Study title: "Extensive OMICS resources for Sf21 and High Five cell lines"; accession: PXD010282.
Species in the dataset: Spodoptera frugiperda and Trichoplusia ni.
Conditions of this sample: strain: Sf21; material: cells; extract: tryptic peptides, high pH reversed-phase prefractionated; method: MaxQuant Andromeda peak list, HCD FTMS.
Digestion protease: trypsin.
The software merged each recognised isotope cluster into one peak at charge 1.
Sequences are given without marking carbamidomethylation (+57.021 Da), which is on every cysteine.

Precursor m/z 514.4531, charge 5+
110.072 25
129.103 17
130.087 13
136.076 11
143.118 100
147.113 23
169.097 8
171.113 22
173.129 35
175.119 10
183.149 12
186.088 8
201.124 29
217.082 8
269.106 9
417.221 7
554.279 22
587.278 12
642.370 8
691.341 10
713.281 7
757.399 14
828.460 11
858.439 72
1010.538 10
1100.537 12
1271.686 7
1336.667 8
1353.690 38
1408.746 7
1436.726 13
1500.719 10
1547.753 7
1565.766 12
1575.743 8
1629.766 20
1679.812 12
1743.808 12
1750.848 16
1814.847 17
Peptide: VTDLDPLANEM(ox)PRPPTNHHNQR (99%)
Precursor error: -0.3 ppm; Observed mass: 2567.229 Da; Order not shown by the fragments: V1-T2, D3-L7, P12-R13, P15-N17, N20-Q21
Ion assignments: 110.072 = immonium H, 173.129 = a2+, 175.119 = y1+, 201.124 = b2+, 417.221 = y3+, 554.279 = y4+, 691.341 = y5+, 1100.537 = y9+, 1336.667 = y11-NH3+, 1353.690 = y11+, 1436.726 = y12-CH4SO+, 1500.719 = y12+, 1547.753 = b14-H2O+, 1565.766 = b14+, 1629.766 = y13+, 1679.812 = y14-CH4SO+, 1743.808 = y14+, 1750.848 = y15-CH4SO+, 1814.847 = y15+